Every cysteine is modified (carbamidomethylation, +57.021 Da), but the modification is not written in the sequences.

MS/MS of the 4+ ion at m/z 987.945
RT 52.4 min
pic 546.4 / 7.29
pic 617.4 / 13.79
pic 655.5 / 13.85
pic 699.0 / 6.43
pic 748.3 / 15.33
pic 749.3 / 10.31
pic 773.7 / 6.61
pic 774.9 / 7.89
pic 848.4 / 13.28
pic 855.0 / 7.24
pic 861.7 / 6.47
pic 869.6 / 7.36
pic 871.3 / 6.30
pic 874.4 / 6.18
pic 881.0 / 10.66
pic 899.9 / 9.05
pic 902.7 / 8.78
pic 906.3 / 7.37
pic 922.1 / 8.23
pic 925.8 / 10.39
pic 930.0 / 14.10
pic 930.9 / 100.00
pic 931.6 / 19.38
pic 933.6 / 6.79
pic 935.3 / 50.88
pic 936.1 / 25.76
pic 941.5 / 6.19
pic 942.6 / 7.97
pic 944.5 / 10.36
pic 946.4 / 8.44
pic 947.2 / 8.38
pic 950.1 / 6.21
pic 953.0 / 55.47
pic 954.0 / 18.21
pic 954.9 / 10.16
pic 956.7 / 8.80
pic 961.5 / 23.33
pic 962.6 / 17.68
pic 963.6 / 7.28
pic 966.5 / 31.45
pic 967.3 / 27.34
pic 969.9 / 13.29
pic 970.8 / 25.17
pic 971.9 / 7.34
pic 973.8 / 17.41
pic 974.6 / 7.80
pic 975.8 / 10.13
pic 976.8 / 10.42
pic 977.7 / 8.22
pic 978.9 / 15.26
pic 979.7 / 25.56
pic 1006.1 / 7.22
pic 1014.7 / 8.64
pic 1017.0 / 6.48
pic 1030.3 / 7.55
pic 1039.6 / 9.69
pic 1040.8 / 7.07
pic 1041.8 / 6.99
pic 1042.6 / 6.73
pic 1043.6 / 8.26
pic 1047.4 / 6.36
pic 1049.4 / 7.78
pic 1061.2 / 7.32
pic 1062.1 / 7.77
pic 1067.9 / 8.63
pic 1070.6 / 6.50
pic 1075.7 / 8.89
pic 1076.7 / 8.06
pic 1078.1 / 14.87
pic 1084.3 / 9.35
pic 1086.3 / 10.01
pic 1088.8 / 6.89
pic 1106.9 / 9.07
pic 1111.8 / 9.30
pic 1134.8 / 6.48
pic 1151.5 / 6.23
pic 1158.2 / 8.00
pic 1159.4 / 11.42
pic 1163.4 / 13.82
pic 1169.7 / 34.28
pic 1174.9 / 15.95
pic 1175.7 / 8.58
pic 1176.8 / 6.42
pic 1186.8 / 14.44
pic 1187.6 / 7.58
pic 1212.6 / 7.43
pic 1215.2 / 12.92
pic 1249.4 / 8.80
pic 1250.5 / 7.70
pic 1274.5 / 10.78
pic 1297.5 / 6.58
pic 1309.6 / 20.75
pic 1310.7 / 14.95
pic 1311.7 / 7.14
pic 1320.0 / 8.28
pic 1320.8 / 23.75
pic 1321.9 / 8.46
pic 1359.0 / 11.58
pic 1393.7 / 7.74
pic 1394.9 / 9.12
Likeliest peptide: [Carbamyl]-AAEEPQQQKQEPLGSDSEGVNCLAYDEAIMAQQDR - 0.35
Fragment matches:
546.4,y4+
617.4,y5+
748.3,y6+
1186.8,y21++
1215.2,y22++
1169.7,y31+++

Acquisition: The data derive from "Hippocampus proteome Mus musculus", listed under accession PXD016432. Biological source: Mus musculus. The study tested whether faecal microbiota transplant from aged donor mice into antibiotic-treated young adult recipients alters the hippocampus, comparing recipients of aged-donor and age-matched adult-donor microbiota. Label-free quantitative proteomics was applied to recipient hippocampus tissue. Digest: trypsin. Mass spectrometer Orbitrap Fusion ETD, fragmentation CID. Fragment m/z values are accurate only to about 0.5.